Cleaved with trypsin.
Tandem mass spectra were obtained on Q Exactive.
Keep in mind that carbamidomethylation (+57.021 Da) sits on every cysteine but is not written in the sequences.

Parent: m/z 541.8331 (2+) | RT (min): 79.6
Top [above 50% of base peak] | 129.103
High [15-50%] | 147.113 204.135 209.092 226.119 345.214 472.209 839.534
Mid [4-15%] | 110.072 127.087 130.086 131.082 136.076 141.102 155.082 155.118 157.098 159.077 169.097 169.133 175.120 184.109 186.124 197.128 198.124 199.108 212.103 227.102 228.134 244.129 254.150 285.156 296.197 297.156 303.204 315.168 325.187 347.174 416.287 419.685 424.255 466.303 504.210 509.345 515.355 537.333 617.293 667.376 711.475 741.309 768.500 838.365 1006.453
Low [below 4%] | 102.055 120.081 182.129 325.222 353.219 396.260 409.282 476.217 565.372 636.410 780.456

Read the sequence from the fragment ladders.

The precursor at m/z 541.8331, charge 2+, has a neutral mass of 1081.652 Da.

y series read C-terminus first; origin at water plus a proton (19.018):
y1 147.113: +128.095 = K
y2 204.135: +57.022 = G
y3 303.204: +99.069 = V
y4 416.287: +113.083 = L/I
y5 515.355: +99.068 = V
y7 711.475: +196.120 = a gap that fits P + V (order open)
y8 768.500: +57.025 = G
y9 839.534: +71.034 = A
The gap from the last y ion to the whole peptide (MH+) is 243.12, which corresponds to a gap that fits D + K, or R + S (order open)

The b ladder begins at 1.007 (a proton) and is read from the N-terminus:
b2 244.129: +243.122 = a gap that fits D + K, or R + S (order open)
b3 315.168: +71.039 = A
b ion 667.376: +352.208 = a gap that this step does not resolve
b ion 780.456: +113.080 = L/I
From the end of the b ladder to the whole peptide (MH+, less water): 284.19 = a gap that fits K + R (order open)

So far the sequence reads [243.122]AG[196.120]VLVGK, with masses in place of the unread parts. Read L as L or I.

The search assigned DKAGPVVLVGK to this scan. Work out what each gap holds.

The gap of 243.122 is DK, calculated 243.122.
The gap of 196.120 is PV, calculated 196.121.
Its calculated mass is 1081.650 Da, and the precursor gives 1081.652.

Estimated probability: 99%
Explained peaks:
129.103  y1-H2O
130.086  y1-NH3
147.113  y1
186.124  y2-H2O
204.135  y2
226.119  b2-H2O
227.102  b2-NH3
244.129  b2
254.150  int. GPV
296.197  int. PVV
297.156  b3-H2O
303.204  y3
315.168  b3
325.187  b7-H2O++
353.219  int. GPVV
409.282  int. PVVL
416.287  y4
515.355  y5
565.372  int. PVVLVG
667.376  b7
711.475  y7
768.500  y8
780.456  b8
839.534  y9
Likely interfering peptide: LPGGYEPAPGPDHCR (3+, m/z 541.58): y1 175.120, y3 472.209, b6 617.293, y6 741.309, y7 838.365, y9 1006.453